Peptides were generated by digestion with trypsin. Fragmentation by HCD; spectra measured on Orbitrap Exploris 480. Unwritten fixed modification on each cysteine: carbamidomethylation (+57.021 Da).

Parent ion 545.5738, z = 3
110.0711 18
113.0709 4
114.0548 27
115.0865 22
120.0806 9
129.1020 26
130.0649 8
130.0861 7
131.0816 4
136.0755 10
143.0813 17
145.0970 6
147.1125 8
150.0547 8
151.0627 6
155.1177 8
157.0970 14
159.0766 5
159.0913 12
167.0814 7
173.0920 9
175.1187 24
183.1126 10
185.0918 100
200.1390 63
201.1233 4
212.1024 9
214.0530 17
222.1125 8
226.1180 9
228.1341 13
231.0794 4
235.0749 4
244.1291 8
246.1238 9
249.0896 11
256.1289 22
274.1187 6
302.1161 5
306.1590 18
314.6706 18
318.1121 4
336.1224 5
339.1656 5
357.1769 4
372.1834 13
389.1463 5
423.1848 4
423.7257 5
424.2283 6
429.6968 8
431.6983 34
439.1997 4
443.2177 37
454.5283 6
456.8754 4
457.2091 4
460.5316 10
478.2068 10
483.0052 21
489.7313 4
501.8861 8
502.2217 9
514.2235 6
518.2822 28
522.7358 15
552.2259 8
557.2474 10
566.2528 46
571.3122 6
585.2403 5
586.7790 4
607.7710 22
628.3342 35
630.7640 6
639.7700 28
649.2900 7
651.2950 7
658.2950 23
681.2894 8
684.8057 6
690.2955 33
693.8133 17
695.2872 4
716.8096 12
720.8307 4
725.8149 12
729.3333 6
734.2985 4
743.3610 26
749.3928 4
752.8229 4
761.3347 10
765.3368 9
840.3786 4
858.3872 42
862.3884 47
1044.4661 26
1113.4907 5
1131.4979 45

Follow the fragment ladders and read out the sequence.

The precursor's neutral mass is 1633.700 Da, given m/z 545.5738 and charge 3+.

y-ion series, C-terminus onward, starting at 19.018 (water plus a proton):
y1 175.1187: +156.1009 = R
y2 306.1590: +131.0403 = M
y3 443.2177: +137.0587 = H
y4 571.3122: +128.0945 = K
y5 628.3342: +57.0220 = G
y6 743.3610: +115.0268 = D
y7 858.3872: +115.0262 = D
y8 1044.4661: +186.0789 = W
y9 1131.4979: +87.0318 = S
Subtract the last y ion from the whole peptide (MH+): 503.21 = residues left unassigned

b ions, from the N-terminus, starting at a proton (1.007):
b1 114.0548: +113.0475 = A with the terminal +42.01
b2 185.0918: +71.0370 = A
b3 256.1289: +71.0371 = A
b4 357.1769: +101.0480 = T

Across the two ladders, b 357.1769 to the complement of y 1131.4979: 147.04 = M(+15.99)

The peptide matched here is [Acetyl]-AAATM[Oxidation]SWDDGKHMR; its mass is calculated as 1633.698 Da.

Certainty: very strong, 99%
Marked peaks:
H immonium: 110.07
b1: 114.05
int(AA-CO): 115.09
int(AA): 143.08
int(AT-CO): 145.10
a2: 157.10
W immonium: 159.09
b2-H2O: 167.08
int(AT): 173.09
y1: 175.12
b2: 185.09
y3²⁺: 222.11
int(AAT-H2O): 226.12
a3: 228.13
int(TM[Oxidation]-H2O): 231.08
int(M[Oxidation]S): 235.07
int(AAT): 244.13
int(SW-CO): 246.12
int(TM[Oxidation]): 249.09
b3: 256.13
int(SW): 274.12
y2: 306.16
y5²⁺: 314.67
int(TM[Oxidation]S-H2O): 318.11
int(TM[Oxidation]S): 336.12
b4-H2O: 339.17
b4: 357.18
y6²⁺: 372.18
int(SWD): 389.15
y7²⁺: 429.70
y3: 443.22
y11³⁺: 460.53
y8-NH3²⁺: 514.22
y8²⁺: 522.74
y9-H2O²⁺: 557.25
y9²⁺: 566.25
y4: 571.31
y10-CH4SO²⁺: 607.77
y5: 628.33
y10-H2O²⁺: 630.76
y10²⁺: 639.77
y11-CH4SO²⁺: 658.30
y11-H2O²⁺: 681.29
y11²⁺: 690.30
y12-CH4SO²⁺: 693.81
y12-H2O²⁺: 716.81
y12²⁺: 725.81
y13-CH4SO²⁺: 729.33
y6: 743.36
y13-NH3²⁺: 752.82
y13²⁺: 761.33
y7-H2O: 840.38
y7: 858.39
y8: 1044.47
y9-H2O: 1113.49
y9: 1131.50
Further peaks fit a co-eluting peptide: NLPNVCNMK (2+, m/z 545.26): y1 147.11, y4 552.23, y5 651.30, y6 765.34, y7 862.39